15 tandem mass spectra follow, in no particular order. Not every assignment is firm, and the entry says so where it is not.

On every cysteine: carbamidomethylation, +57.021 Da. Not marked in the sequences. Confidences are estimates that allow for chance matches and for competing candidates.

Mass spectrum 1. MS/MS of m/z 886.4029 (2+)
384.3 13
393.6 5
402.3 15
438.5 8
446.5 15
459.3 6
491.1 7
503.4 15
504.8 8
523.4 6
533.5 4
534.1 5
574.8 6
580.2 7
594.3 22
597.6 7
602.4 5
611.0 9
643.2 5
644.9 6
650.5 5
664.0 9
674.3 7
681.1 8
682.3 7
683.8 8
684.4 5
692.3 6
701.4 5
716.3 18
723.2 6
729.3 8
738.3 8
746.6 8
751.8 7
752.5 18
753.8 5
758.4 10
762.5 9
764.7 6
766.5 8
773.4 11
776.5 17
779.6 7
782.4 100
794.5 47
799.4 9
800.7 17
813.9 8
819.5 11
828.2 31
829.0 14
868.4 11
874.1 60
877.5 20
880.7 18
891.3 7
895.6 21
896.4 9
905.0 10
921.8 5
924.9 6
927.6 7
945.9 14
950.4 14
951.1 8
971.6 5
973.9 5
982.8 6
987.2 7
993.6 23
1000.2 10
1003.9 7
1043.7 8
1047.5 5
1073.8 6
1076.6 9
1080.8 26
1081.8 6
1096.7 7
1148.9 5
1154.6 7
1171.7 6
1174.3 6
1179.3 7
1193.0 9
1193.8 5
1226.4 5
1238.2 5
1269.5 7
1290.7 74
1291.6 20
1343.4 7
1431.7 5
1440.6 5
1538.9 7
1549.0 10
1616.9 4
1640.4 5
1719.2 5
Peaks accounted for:
* 782.4 = y8-H3PO4
* 1290.7 = y12
* 794.5 = b9-H3PO4
* 1080.8 = y10
* 993.6 = y9
* 594.3 = b7-H3PO4
* 895.6 = y9-H3PO4
* 877.5 = prec-H2O^2
* 1291.6 = y12 M+1
* 880.7 = y8
* 503.4 = y5
* 402.3 = y4
* 384.3 = y4-H2O or b5-H3PO4
* 896.4 = y9-H3PO4 M+1
* 766.5 = y7-NH3
* 674.3 = b7-H2O
* 1269.5 = b12
* 1081.8 = y10 M+1
* 692.3 = b7
* 982.8 = y10-H3PO4
* 1171.7 = b12-H3PO4
* 971.6 = b10-H2O
Suggested sequence: AGDS(ph)APLSLPS(ph)LTGGLR (95%)
Precursor error: -2.4 ppm
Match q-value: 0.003
Observed mass: 1770.791 Da

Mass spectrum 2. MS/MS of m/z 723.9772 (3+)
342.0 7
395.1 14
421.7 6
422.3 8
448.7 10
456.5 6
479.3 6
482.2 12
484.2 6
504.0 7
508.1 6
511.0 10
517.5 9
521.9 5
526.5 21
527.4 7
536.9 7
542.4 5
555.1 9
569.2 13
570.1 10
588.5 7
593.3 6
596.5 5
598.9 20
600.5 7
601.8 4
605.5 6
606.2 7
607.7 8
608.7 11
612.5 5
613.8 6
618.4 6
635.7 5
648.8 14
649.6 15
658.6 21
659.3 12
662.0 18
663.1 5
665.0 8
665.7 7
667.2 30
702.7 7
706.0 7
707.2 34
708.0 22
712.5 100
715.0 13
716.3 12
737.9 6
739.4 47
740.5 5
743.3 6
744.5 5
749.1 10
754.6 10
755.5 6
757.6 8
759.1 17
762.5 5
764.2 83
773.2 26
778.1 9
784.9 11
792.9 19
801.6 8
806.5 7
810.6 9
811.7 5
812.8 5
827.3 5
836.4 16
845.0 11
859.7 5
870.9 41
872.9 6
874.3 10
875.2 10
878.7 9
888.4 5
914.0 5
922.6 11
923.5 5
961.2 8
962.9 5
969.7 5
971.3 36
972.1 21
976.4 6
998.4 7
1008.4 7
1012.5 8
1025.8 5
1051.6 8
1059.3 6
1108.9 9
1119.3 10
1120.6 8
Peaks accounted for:
* 712.5 = y16^2
* 764.2 = b16-H2O^2 or b16-NH3^2
* 739.4 = y7
* 707.2 = b15-H2O^2
* 773.2 = b16^2
* 526.5 = y11^2
* 648.8 = y14^2
* 395.1 = y3
* 569.2 = y5
* 716.3 = b15^2
* 482.2 = y4
* 784.9 = y18^2
* 845.0 = b18^2
* 608.7 = b12^2
* 1119.3 = b11
* 874.3 = b8
* 555.1 = y12^2
* 810.6 = y8
* 801.6 = b17^2
* 1051.6 = y11
* 740.5 = y7 M+1
* 811.7 = y8 M+1
Suggested sequence: Y(ph)RDSGSGATSGPGSALGSSYGR (60%) / YRDS(ph)GSGATSGPGSALGSSYGR (25%) / YRDSGS(ph)GATSGPGSALGSSYGR (15%)
Same sequence; the site is what is uncertain.
Observed mass: 2168.910 Da

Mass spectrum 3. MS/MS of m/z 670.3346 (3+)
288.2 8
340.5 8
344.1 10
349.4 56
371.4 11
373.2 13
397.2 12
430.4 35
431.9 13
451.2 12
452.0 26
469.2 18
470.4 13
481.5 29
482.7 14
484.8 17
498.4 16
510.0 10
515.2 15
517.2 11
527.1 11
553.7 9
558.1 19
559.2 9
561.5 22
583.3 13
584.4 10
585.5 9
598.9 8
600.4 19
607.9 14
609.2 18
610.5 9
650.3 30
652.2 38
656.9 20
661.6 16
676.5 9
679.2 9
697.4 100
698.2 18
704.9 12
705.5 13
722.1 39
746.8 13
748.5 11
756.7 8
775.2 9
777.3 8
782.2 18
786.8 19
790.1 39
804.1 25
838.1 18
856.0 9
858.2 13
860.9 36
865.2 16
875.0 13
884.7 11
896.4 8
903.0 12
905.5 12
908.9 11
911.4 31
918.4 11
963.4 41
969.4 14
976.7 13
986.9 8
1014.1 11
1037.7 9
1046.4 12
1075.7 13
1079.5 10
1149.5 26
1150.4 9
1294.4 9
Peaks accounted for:
* 697.4 = y7
* 349.4 = y7^2
* 963.4 = b8
* 722.1 = y13^2
* 790.1 = b14^2
* 430.4 = y4
* 1149.5 = b10
* 600.4 = y6
* 469.2 = b5-H3PO4 or b9-H3PO4^2
* 607.9 = b11-H3PO4^2 or y11-H2O^2
* 969.4 = y17^2
* 705.5 = b12^2
* 856.0 = y15^2
* 1150.4 = b10 M+1
* 288.2 = y2
* 777.3 = b7
Suggested sequence: AVQST(ph)PLWADYPGLAALR (65%) / AVQS(ph)TPLWADYPGLAALR (35%)
Same sequence; the site is what is uncertain.
Observed mass: 2007.982 Da

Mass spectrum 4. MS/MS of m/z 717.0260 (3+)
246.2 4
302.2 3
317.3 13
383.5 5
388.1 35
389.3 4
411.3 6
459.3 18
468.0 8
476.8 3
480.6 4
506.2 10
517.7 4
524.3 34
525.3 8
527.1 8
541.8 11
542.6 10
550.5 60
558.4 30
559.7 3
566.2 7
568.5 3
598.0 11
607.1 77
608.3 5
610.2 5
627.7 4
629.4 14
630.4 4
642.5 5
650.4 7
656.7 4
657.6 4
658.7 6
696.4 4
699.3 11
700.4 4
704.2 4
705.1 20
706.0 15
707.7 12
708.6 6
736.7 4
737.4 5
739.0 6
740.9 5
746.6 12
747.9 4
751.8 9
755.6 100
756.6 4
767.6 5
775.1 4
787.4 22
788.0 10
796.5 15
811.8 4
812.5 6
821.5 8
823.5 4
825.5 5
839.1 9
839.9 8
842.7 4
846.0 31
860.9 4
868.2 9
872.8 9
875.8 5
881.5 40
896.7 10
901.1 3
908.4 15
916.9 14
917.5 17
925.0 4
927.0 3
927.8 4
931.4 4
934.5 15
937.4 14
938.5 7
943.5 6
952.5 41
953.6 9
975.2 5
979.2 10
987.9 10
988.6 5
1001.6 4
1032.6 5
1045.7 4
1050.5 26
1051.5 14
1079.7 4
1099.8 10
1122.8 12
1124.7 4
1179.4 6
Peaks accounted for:
* 755.6 = y17^2
* 607.1 = y14^2
* 550.5 = y13^2
* 952.5 = b21^2 or b10-H3PO4
* 881.5 = b19^2
* 388.1 = y4
* 846.0 = b18^2
* 558.4 = y6
* 1050.5 = b10
* 787.4 = b17-H2O^2
* 459.3 = y5
* 796.5 = b17^2
* 629.4 = y7
* 1051.5 = b10 M+1
* 937.4 = b9
* 916.9 = b20^2
* 317.3 = y3
* 746.6 = y17-H2O^2
* 598.0 = y14-H2O^2
* 979.2 = b22-H2O^2
* 987.9 = b22^2
* 868.2 = b20-H3PO4^2
* 527.1 = b5
* 938.5 = b9 M+1
* 737.4 = b7
* 931.4 = y11
* 246.2 = y2
* 630.4 = y7 M+1
* 389.3 = y4 M+1
Suggested sequence: GS(ph)SSQLPTVLPAGASSAVAAAAR (35%) / GSSS(ph)QLPTVLPAGASSAVAAAAR (35%) / GSS(ph)SQLPTVLPAGASSAVAAAAR (30%)
Same sequence; the site is what is uncertain.
Observed mass: 2148.056 Da

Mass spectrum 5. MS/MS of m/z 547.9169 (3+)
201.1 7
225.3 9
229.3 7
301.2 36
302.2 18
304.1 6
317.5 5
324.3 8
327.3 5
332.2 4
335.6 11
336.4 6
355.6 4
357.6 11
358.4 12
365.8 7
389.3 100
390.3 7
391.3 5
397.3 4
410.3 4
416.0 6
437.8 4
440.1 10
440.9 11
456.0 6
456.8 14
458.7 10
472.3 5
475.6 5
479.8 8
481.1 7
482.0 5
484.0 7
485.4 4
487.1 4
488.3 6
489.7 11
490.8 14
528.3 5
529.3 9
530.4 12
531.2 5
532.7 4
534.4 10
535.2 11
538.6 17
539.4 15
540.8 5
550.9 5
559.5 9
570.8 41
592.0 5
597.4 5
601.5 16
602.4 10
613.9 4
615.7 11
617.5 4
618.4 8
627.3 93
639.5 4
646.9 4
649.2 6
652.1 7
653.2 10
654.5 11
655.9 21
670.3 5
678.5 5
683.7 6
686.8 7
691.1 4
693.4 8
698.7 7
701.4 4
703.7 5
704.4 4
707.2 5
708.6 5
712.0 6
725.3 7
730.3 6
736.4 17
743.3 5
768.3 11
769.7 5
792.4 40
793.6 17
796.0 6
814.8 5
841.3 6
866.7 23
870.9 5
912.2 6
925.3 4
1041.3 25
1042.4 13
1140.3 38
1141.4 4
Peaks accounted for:
* 389.3 = y4
* 627.3 = b12^2
* 570.8 = b11^2
* 1140.3 = b11
* 301.2 = y6^2
* 1041.3 = b10
* 655.9 = b13^2
* 736.4 = y14^2
* 601.5 = y6
* 456.8 = b9^2
* 1042.4 = b10 M+1
* 618.4 = b12-H2O^2
* 390.3 = y4 M+1
* 841.3 = b8
* 912.2 = b9
* 730.3 = y7
* 743.3 = b8-H3PO4
* 332.2 = y3
* 1141.4 = b11 M+1
Suggested sequence: AVTS(ph)DTDAAEVIGNAK (50%) / AVT(ph)SDTDAAEVIGNAK (35%) / AVTSDT(ph)DAAEVIGNAK (15%)
Same sequence; the site is what is uncertain.
Observed mass: 1640.729 Da

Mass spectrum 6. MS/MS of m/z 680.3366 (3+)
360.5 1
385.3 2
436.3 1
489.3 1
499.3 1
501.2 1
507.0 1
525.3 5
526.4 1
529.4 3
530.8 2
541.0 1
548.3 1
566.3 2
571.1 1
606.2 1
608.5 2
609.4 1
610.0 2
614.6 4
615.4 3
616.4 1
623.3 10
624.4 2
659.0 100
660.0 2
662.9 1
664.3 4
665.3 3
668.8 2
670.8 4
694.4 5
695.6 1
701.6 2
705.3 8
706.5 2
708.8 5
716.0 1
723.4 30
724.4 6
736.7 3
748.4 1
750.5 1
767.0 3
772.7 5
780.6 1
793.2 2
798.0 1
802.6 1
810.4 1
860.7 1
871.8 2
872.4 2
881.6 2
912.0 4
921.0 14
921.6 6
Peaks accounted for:
* 659.0 = y12^2
* 723.4 = y15-H3PO4^2 or b8
* 921.0 = y18^2
* 623.3 = y5
* 694.4 = y6
* 525.3 = y5-H3PO4
* 664.3 = b14-H2O^2
* 881.6 = b10
* 526.4 = y5-H3PO4 M+1
Suggested sequence: VVPSIAGVSAT(ph)PSVAGT(ph)PLR (95%)
Precursor error: -1.1 ppm
Observed mass: 2037.988 Da

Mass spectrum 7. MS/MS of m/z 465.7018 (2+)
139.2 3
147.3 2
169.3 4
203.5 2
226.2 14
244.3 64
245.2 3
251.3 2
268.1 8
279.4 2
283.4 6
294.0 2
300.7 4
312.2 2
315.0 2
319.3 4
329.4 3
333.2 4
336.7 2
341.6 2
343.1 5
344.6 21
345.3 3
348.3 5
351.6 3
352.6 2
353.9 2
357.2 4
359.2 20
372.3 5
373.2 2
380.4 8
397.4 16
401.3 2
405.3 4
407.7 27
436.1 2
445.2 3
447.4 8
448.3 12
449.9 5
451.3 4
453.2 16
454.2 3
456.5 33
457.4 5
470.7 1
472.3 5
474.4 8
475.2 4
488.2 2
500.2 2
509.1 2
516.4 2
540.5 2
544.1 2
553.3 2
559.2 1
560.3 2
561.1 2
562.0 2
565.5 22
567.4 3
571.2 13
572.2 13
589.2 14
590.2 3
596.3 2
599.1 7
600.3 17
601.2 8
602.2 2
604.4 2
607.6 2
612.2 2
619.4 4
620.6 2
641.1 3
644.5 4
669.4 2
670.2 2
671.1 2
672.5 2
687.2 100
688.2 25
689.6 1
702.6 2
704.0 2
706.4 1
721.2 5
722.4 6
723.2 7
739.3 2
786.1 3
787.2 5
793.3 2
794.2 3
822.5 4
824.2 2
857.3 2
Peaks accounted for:
* 687.2 = b6
* 244.3 = y2
* 456.5 = prec-H2O^2
* 688.2 = b6 M+1
* 359.2 = y3
* 226.2 = y2-H2O
* 589.2 = b6-H3PO4
* 472.3 = y4
* 619.4 = y5
* 590.2 = b6-H3PO4 M+1
Suggested sequence: GS(ph)SFLDPK (75%) / GSS(ph)FLDPK (20%)
Same sequence; the site is what is uncertain.
Observed mass: 929.389 Da

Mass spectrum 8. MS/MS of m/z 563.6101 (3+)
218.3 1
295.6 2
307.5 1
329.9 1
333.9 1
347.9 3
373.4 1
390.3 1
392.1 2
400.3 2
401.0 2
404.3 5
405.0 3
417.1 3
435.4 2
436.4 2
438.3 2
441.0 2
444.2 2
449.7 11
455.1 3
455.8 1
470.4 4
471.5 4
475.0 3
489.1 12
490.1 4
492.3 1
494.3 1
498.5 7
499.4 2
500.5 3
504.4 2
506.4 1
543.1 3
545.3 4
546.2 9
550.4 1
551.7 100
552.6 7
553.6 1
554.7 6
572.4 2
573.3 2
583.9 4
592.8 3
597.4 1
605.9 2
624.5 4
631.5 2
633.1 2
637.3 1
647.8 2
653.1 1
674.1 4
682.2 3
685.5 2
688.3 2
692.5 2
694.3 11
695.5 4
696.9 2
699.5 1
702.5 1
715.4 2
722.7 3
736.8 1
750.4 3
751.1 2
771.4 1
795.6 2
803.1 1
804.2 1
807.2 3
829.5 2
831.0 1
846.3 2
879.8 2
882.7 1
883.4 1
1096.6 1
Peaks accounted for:
* 489.1 = b10-H3PO4^2 or y9-H2O^2
* 694.3 = b7
* 449.7 = y9-H3PO4^2
* 546.2 = y10-NH3^2 or y10-H2O^2
* 498.5 = y9^2
* 404.3 = b8^2
* 592.8 = y12-H3PO4^2
* 807.2 = b8
Suggested sequence: TAM(ox)SSSILS(ph)TPVLSAK (85%) / TAM(ox)SSSILST(ph)PVLSAK (10%)
Same sequence; the site is what is uncertain.
Precursor error: -1.1 ppm
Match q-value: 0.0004
Observed mass: 1687.808 Da

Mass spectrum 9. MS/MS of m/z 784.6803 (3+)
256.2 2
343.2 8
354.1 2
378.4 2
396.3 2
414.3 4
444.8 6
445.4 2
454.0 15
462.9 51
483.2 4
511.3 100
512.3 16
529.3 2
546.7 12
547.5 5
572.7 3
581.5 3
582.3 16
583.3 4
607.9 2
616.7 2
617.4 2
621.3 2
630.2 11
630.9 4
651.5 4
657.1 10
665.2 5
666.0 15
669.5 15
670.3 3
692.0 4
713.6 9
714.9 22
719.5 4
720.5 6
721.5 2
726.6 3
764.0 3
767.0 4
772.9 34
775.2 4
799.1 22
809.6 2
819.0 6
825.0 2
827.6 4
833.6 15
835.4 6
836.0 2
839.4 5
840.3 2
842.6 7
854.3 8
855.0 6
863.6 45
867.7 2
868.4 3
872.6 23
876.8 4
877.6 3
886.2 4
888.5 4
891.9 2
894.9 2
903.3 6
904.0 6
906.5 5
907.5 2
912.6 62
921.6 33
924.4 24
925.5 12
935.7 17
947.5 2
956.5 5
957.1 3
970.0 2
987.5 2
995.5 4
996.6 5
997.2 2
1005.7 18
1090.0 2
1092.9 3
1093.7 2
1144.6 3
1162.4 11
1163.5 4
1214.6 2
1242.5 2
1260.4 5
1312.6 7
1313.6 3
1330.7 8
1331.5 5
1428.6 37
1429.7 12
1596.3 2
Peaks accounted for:
* 511.3 = y5
* 912.6 = b17-H2O^2
* 462.9 = y10^2
* 1428.6 = b12
* 921.6 = b17^2
* 924.4 = y10
* 872.6 = b17-H3PO4^2
* 799.1 = b14^2
* 714.9 = b12^2
* 1005.7 = b19^2
* 935.7 = y18^2
* 582.3 = y6
* 512.3 = y5 M+1
* 666.0 = b12-H3PO4^2
* 833.6 = b15-H2O^2
* 669.5 = y7
* 1429.7 = b12 M+1
* 925.5 = y10 M+1
* 546.7 = y12^2
* 630.2 = y13^2 or b11-H3PO4^2
* 1162.4 = b10-H3PO4
* 1330.7 = b12-H3PO4
* 343.2 = y3
* 835.4 = y16^2
* 839.4 = b7
* 1260.4 = b10
* 956.5 = b19-H3PO4^2
* 1331.5 = b12-H3PO4 M+1
* 906.5 = y10-H2O
* 483.2 = b4
* 583.3 = y6 M+1
* 827.6 = y9
* 1163.5 = b10-H3PO4 M+1
* 414.3 = y4
* 670.3 = y7 M+1
* 396.3 = y4-H2O
* 840.3 = b7 M+1
* 256.2 = y5^2
* 354.1 = b3
* 891.9 = y17^2
* 970.0 = b18^2
* 907.5 = y10-H2O M+1
Suggested sequence: (pyro)-QELESLRS(ph)SS(ph)PAPASSAPAPAR (55%) / (pyro)-QELESLRS(ph)S(ph)SPAPASSAPAPAR (25%) / (pyro)-QELESLRSS(ph)S(ph)PAPASSAPAPAR (15%)
Same sequence; the site is what is uncertain.
Observed mass: 2351.019 Da

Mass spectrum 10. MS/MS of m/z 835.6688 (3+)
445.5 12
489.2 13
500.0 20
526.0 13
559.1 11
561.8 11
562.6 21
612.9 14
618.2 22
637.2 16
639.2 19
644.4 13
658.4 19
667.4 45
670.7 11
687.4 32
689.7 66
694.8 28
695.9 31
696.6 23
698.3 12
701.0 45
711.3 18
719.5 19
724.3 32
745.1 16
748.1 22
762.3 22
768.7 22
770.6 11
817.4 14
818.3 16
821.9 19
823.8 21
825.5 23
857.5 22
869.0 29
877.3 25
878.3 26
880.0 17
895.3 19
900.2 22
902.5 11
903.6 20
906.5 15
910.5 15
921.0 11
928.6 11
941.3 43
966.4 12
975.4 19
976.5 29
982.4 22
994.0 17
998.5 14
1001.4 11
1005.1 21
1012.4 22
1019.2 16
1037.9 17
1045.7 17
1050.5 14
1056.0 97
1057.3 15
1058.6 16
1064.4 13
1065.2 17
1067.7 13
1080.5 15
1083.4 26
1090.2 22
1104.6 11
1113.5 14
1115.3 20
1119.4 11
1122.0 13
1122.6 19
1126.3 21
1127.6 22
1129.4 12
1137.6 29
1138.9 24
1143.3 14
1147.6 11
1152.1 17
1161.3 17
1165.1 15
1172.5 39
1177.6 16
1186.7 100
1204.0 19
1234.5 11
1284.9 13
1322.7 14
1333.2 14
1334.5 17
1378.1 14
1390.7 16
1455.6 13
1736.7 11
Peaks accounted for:
* 1186.7 = b26^2
* 667.4 = b16^2
* 1172.5 = y11
* 724.3 = b18^2
* 695.9 = b17^2
* 1137.6 = b26-H3PO4^2
* 618.2 = y5-H2O or b16-H3PO4^2
* 1115.3 = y10
* 895.3 = y8
* 711.3 = b10-H3PO4
* 1390.7 = b17
* 1050.5 = b13
* 1122.0 = b25^2
* 526.0 = b13^2 or b7-H3PO4
* 1455.6 = y14
* 1064.4 = b24^2
* 561.8 = b15-H3PO4^2
Suggested sequence: S(ph)PSGGSAAGGGLAGLLGGYGSDEEDED (65%) / SPSGGS(ph)AAGGGLAGLLGGYGSDEEDED (10%) / SPS(ph)GGSAAGGGLAGLLGGYGSDEEDED (10%)
Same sequence; the site is what is uncertain.
Observed mass: 2503.985 Da

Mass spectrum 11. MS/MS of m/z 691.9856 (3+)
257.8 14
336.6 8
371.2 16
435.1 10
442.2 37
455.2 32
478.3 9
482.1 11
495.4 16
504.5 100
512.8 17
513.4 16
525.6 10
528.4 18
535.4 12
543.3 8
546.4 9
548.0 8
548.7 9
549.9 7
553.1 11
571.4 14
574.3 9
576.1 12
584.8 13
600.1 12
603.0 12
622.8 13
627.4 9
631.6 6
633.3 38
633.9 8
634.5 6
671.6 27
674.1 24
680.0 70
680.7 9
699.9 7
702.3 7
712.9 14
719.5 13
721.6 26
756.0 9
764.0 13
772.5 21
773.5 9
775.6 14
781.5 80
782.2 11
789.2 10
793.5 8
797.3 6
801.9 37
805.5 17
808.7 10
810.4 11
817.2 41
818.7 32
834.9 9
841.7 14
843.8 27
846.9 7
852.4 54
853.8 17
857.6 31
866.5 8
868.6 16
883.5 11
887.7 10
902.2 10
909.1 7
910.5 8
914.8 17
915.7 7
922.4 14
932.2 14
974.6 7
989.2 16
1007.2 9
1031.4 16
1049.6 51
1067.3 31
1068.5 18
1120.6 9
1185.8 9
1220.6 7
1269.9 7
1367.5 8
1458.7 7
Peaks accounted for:
* 504.5 = y9^2
* 781.5 = y14^2
* 852.4 = y16^2
* 1049.6 = b11-H2O
* 817.2 = y15^2
* 633.3 = y5
* 442.2 = b5
* 857.6 = b9
* 721.6 = b15^2
* 371.2 = b4
* 513.4 = b6
* 535.4 = y5-H3PO4
* 756.0 = b16-H2O^2
* 546.4 = y4
* 1120.6 = y10
* 910.5 = y8
* 793.5 = b17^2
* 909.1 = y17^2
* 702.3 = y12^2
Suggested sequence: DAALAAGTWPLPGYGSGS(ph)FR (80%) / DAALAAGTWPLPGYGS(ph)GSFR (20%)
Same sequence; the site is what is uncertain.
Observed mass: 2072.935 Da

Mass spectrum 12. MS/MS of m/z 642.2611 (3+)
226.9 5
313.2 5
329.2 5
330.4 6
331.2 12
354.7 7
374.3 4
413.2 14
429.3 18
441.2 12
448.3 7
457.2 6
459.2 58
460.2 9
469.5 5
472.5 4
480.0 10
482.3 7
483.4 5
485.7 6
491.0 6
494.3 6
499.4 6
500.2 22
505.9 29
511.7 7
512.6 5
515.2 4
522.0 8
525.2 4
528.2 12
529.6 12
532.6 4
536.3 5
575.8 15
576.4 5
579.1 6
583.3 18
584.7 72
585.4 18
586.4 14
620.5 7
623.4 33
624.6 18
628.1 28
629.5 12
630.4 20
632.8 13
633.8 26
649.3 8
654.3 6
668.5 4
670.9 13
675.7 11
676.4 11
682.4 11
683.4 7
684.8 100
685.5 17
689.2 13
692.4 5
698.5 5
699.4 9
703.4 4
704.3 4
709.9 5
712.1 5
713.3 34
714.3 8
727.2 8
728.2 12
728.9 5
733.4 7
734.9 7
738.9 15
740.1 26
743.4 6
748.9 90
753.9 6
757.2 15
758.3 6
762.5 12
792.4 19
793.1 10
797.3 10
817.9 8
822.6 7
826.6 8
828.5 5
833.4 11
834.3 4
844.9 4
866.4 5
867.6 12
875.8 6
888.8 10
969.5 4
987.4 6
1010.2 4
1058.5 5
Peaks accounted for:
* 684.8 = b13^2
* 748.9 = b15^2
* 584.7 = b11^2
* 459.2 = y5-H3PO4
* 713.3 = b14^2
* 623.4 = y17^3
* 628.1 = y6
* 500.2 = y4
* 792.4 = y15^2 or b16^2
* 429.3 = y3
* 575.8 = b11-H2O^2
* 757.2 = y7
* 728.2 = y14^2
* 529.6 = y10^2
* 331.2 = y3-H3PO4
* 460.2 = y5-H3PO4 M+1
* 649.3 = b12^2
* 494.3 = y9^2
* 987.4 = y9
* 758.3 = y7 M+1
* 692.4 = y13^2
* 1058.5 = y10
Suggested sequence: GHFEAVPEADDEAGASS(ph)R (75%) / GHFEAVPEADDEAGAS(ph)SR (25%)
Same sequence; the site is what is uncertain.
Observed mass: 1923.761 Da

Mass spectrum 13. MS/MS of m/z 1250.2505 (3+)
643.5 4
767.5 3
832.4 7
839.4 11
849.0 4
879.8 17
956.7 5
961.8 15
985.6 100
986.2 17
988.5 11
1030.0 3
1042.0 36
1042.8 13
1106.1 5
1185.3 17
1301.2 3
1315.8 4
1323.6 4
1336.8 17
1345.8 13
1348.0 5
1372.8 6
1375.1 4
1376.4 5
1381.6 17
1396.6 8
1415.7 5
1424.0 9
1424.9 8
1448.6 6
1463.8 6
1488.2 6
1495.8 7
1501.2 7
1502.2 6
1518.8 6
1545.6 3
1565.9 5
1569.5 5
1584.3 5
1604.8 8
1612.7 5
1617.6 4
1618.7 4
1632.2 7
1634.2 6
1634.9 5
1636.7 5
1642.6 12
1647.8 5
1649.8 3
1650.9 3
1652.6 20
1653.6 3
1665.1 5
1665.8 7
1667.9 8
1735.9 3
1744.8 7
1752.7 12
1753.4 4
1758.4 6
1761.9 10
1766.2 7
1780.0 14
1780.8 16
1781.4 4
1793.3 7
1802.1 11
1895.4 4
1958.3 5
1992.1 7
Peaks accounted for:
* 985.6 = y18^2
* 1042.0 = y19^2
* 879.8 = y16^2
* 1336.8 = y25-H2O^2
* 1381.6 = y26^2
* 961.8 = b11-H3PO4
* 1780.0 = b18
* 1345.8 = y25^2
* 1642.6 = y32^2
* 1802.1 = b35^2 or y35-H2O^2
* 988.5 = b10
* 1761.9 = b18-H2O or y35-H3PO4^2
* 1424.0 = b28-H2O^2
* 1992.1 = b20
* 956.7 = y9
* 1106.1 = y21^2
* 1323.6 = b13
* 643.5 = y6
Suggested sequence: QGS(ph)LPGPLASAPS(ph)TNGALPDPDVM(ox)DEVAELQALLAK (40%) / QGS(ph)LPGPLASAPST(ph)NGALPDPDVM(ox)DEVAELQALLAK (20%) / QGSLPGPLAS(ph)APS(ph)TNGALPDPDVM(ox)DEVAELQALLAK (15%) / QGSLPGPLAS(ph)APST(ph)NGALPDPDVM(ox)DEVAELQALLAK (5%) / another sequence or form (20%)
Same sequence; the site is what is uncertain.
Observed mass: 3747.730 Da

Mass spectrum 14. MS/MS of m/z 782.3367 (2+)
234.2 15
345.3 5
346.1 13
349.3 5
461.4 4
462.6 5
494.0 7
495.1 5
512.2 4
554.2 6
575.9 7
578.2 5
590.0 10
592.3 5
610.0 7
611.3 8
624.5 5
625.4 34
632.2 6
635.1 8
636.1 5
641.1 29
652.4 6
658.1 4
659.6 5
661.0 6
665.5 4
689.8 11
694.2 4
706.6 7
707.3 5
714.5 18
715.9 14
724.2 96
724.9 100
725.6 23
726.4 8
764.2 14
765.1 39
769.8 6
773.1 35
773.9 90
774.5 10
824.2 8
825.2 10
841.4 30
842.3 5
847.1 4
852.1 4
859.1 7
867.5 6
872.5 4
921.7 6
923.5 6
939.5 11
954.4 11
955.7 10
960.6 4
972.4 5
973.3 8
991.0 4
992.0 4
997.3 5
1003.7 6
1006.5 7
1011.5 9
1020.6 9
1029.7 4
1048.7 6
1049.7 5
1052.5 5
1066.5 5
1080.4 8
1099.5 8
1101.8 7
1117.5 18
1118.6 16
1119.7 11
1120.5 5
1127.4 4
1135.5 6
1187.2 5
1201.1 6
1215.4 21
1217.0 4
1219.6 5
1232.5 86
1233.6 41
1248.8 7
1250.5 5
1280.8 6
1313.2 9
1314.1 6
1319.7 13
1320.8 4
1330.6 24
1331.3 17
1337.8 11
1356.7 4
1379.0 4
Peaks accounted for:
* 1232.5 = b11-H3PO4
* 1233.6 = b11-H3PO4 M+1
* 773.1 = prec-H2O^2
* 625.4 = y5
* 841.4 = b8-H3PO4
* 641.1 = y11-H3PO4^2
* 1330.6 = b11
* 725.6 = y12^2
* 1215.4 = b10
* 1117.5 = b10-H3PO4
* 234.2 = y2
* 1319.7 = b12-H3PO4
* 939.5 = b8
* 954.4 = b9-H3PO4
* 689.8 = y11^2
* 590.0 = y9^2
* 1011.5 = y8
* 824.2 = b7
* 611.3 = b6-H3PO4
* 726.4 = b7-H3PO4
* 1280.8 = y11-H3PO4
* 842.3 = b8-H3PO4 M+1
* 349.3 = y3
* 1052.5 = b9
* 512.2 = y4
* 1320.8 = b12-H3PO4 M+1
Suggested sequence: NATVS(ph)RDDLYDSK (75%) / NAT(ph)VSRDDLYDSK (25%)
Same sequence; the site is what is uncertain.
Observed mass: 1562.659 Da

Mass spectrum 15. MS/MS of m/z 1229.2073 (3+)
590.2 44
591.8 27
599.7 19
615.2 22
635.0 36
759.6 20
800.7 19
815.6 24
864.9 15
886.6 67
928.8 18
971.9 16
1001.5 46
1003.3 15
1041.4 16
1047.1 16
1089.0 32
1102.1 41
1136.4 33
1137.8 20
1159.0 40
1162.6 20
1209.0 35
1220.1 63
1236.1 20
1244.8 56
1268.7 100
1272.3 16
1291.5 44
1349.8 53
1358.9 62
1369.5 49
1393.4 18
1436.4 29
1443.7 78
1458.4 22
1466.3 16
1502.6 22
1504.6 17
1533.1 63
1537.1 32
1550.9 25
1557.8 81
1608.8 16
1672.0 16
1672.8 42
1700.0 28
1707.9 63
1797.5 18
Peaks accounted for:
* 1268.7 = y12
* 1557.8 = b28^2
* 1443.7 = y26^2
* 886.6 = y8
* 1707.9 = b31^2
* 1358.9 = y24^2
* 1244.8 = b23-H3PO4^2 or b22^2
* 1369.5 = y13
* 1001.5 = y9
* 1159.0 = b20^2
* 635.0 = y12^2
* 1436.4 = b26^2
* 815.6 = y7
* 1137.8 = y21-H2O^2
* 1236.1 = b22-H2O^2
* 599.7 = y11^2
* 1672.0 = b30^2
* 864.9 = y16-H2O^2
Suggested sequence: QLFSQPVGLAS(ph)WADDEDDDFTAPVDAGWTQAPR (70%) / QLFS(ph)QPVGLASWADDEDDDFTAPVDAGWTQAPR (15%) / another sequence or form (15%)
Same sequence; the site is what is uncertain.
Observed mass: 3684.600 Da

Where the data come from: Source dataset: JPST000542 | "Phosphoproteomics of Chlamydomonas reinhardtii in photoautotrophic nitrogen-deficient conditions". Enzymatic digestion was performed using trypsin. Instrument used: LTQ Orbitrap. Fragment tolerance: 0.5 m/z.